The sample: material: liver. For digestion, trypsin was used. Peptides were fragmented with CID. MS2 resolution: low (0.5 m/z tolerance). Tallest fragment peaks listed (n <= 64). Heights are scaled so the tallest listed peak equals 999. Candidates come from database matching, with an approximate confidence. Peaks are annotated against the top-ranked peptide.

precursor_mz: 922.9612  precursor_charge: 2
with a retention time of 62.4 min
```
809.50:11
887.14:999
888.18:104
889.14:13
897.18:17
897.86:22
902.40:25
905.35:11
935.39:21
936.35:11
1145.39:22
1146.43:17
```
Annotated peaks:
* 935.39 = y7
* 936.35 = y7 M+1
* 1145.39 = y9
* 1146.43 = y9 M+1
Call: (+57.02)-GLLSQGSPLSWEETQR, 35%